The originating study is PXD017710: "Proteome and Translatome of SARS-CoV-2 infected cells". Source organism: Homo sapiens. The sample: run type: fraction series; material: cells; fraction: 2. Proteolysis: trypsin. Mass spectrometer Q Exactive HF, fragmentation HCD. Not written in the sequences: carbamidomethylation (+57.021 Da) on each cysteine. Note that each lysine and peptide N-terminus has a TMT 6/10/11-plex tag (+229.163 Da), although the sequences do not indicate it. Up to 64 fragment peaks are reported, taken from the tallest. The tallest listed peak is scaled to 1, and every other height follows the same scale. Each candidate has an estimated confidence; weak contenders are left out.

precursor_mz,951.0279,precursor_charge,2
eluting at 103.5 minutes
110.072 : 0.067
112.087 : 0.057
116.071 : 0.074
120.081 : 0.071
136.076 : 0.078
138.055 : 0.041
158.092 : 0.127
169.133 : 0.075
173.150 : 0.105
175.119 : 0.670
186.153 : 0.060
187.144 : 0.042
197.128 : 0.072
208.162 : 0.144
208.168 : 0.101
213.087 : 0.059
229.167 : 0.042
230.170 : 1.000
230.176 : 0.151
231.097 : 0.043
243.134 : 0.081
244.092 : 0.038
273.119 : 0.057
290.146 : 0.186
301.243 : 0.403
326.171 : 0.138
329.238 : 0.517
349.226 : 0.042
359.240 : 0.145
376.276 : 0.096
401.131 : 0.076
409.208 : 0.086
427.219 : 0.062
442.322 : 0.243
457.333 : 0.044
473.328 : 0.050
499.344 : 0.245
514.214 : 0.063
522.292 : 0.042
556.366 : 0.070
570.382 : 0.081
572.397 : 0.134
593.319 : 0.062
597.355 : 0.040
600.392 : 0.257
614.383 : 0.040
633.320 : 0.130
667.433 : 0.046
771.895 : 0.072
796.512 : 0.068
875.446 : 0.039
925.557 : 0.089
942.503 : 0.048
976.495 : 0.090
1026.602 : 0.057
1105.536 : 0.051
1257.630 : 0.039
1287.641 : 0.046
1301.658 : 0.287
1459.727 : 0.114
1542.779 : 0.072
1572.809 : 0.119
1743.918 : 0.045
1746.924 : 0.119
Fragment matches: 175.119 [y1+] | 290.146 [y2+] | 633.320 [y5+] | 875.446 [y7+] | 976.495 [y8+] | 1105.536 [y9+] | 1301.658 [y11+] | 1459.727 [y13+] | 1572.809 [y14+] | 329.238 [b1+] | 442.322 [b2+] | 499.344 [b3+] | 600.392 [b4+] | 796.512 [b6+] | 925.557 [b7+] | 1026.602 [b8+] | 158.092 [y1-NH3+] | 273.119 [y2-NH3+] | 301.243 [a1+] | 572.397 [a4+] | 942.503 [precursor-NH3++] | 169.133 [int PV-CO] | 197.128 [int PV] | 213.087 [int ET-H2O] | 231.097 [int ET] | 243.134 [int IE] | 326.171 [int PVE] | 427.219 [int TPVE] | 112.087 [imm R-NH3] | 230.170 [whole tag]
Match: VLGTPVETIELTEDR
Match confidence: 0.99
PTMs: only the fixed ones; Molecular formula: C80[13C]4H142N19[15N]O29; Theoretical neutral mass: 1900.0356 Da; Mass error: +3.0 ppm; Cleavages seen: 10 of 14; Taxon: Homo sapiens; Observed mass: 1900.041 Da